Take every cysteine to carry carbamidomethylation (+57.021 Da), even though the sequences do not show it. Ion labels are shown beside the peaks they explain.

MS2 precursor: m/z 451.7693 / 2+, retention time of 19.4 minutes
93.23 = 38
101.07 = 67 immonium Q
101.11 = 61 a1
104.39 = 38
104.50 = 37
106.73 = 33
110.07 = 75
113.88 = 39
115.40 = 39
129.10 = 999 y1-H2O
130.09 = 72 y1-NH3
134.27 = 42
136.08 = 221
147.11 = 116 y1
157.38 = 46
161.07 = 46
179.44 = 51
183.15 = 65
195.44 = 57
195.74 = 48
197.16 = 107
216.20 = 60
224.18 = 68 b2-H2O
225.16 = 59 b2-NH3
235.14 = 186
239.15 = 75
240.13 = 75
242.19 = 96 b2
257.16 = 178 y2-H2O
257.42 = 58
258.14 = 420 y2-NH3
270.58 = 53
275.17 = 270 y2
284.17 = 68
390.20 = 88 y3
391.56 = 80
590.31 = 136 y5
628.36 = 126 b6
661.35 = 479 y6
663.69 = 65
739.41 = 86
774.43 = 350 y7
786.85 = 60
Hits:
* KLASLDQK, probability 99%
Modifications: none; Theoretical neutral mass: 901.5233 Da; Precursor mass error: +0.8 ppm; Protein's organism: Flavobacterium johnsoniae; Cleavage: one end was not made by the enzyme

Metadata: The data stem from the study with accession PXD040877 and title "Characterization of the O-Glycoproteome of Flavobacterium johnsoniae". The sample was taken from Flavobacterium johnsoniae UW101. Sample conditions: strain: UW101; extract: SDS-PAGE gel bands, trypsin digest. For digestion, trypsin was used. The measurements were made on Orbitrap Fusion Lumos.